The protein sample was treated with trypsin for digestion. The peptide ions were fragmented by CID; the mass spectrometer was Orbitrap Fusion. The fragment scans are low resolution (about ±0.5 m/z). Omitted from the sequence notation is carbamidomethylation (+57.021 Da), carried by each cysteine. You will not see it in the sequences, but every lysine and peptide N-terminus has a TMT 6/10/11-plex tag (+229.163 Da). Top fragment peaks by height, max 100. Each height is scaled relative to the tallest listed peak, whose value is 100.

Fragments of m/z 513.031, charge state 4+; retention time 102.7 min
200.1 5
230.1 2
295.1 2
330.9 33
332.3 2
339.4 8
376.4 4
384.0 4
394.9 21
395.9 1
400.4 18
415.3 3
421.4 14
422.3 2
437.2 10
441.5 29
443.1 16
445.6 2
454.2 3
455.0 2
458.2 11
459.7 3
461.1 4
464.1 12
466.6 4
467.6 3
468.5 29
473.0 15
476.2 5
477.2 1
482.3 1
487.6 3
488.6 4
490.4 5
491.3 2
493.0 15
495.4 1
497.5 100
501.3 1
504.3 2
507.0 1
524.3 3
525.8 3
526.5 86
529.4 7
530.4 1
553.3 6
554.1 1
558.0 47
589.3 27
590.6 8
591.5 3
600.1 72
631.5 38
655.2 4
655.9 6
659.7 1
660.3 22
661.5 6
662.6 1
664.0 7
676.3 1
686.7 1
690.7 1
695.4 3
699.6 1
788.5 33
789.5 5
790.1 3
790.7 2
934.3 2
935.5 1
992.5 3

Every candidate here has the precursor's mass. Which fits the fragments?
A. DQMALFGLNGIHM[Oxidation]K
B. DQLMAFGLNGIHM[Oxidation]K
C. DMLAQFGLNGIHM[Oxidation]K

C (DMLAQFGLNGIHM[Oxidation]K). b and y ions that find a matching peak: 14 for A, 14 for B and 18 for C.

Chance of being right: 0.99
Identified fragments:
* 376.4 = y1 +K
* 473.0 = y6++
* 529.4 = y7++ +L
* 558.0 = y8++ +G
* 631.5 = y9++ +F
* 421.4 = y9+++
* 464.1 = y10+++ +Q
* 476.2 = b2 +DM
* 589.3 = b3 +L
* 788.5 = b5 +AQ
* 394.9 = b5++
* 468.5 = b6++ +F
* 992.5 = b7 +G
* 553.3 = b8++ +L
* 458.2 = b2-H2O
* 330.9 = y3++ or b4++
* 660.3 = y3 or b4
* 477.2 = b2 isotope
* 789.5 = b5 isotope